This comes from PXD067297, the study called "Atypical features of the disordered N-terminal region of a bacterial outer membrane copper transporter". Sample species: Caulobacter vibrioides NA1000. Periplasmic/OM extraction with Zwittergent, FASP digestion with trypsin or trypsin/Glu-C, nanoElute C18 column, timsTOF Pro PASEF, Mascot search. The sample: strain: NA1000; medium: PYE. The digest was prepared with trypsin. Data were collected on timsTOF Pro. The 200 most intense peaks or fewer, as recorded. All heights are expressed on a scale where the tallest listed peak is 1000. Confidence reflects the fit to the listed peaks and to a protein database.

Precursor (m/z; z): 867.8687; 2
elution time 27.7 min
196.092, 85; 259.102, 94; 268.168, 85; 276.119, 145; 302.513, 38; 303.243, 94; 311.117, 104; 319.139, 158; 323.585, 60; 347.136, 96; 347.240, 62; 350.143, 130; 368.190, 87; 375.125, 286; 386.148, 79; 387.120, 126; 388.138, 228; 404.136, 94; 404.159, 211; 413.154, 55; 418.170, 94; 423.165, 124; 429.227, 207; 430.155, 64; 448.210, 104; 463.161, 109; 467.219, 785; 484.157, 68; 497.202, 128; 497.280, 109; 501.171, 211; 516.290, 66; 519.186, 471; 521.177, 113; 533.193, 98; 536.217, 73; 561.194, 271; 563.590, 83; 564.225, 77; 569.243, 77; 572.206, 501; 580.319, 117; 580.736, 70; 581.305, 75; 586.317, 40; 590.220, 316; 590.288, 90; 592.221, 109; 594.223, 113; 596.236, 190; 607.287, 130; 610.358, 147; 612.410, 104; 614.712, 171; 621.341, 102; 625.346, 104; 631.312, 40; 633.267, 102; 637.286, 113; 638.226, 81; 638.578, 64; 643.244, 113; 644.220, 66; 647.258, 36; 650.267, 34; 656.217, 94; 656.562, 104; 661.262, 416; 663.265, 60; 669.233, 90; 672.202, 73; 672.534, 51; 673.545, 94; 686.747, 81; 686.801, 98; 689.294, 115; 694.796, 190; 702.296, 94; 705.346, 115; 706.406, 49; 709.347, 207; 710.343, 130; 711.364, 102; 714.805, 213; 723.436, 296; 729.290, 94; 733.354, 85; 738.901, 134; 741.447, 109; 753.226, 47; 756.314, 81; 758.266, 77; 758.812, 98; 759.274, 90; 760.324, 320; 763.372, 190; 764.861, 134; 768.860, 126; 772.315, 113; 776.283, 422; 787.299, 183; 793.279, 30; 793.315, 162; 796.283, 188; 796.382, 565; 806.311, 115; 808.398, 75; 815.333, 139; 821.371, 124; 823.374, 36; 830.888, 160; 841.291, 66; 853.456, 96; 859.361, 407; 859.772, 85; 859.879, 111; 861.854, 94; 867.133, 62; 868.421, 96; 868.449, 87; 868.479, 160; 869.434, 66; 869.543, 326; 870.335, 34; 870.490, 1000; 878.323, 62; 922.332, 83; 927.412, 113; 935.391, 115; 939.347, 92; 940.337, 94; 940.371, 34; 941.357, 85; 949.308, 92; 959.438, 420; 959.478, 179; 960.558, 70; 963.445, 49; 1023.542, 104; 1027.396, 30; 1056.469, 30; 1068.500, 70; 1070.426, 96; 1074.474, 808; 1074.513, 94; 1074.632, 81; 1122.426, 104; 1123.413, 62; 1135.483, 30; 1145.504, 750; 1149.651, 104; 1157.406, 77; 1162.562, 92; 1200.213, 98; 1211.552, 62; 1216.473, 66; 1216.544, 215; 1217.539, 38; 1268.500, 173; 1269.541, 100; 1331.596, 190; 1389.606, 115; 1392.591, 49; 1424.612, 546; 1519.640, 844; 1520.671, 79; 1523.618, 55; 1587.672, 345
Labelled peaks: {"311.12": "y2", "319.14": "a3", "347.14": "b3", "386.15": "b4-H2O", "404.16": "b4", "467.22": "y3", "501.17": "b5-H2O", "519.19": "b5", "572.21": "b6-H2O", "580.32": "y4", "590.22": "b6", "633.27": "a7", "643.24": "b7-H2O", "644.22": "b7-NH3", "661.26": "b7", "694.80": "y12++", "709.35": "y5", "758.27": "b8-H2O", "759.27": "b8-NH3", "760.32": "y13++", "776.28": "b8", "796.38": "y6", "815.33": "y14-H2O++", "859.36": "parent-NH3++", "922.33": "b9-NH3", "939.35": "b9", "959.44": "y7", "1056.47": "y8-H2O", "1074.47": "y8", "1145.50": "y9", "1216.54": "y10", "1217.54": "y10 isotope", "1268.50": "b12", "1331.60": "y11", "1424.61": "b13", "1519.64": "y13", "1587.67": "b14"}
Ranking:
#1 SQMGDAADYSEIRYE: secure, 99%
Elemental formula: C72H107N19O29S; Bond coverage: 13 of 14; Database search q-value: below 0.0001; Source protein: Probable transcriptional regulatory protein CCNA_03352 (CCNA_03352, B8H462); Species: Caulobacter vibrioides; Measured neutral mass: 1733.723 Da; Order not shown by the fragments: S1-Q2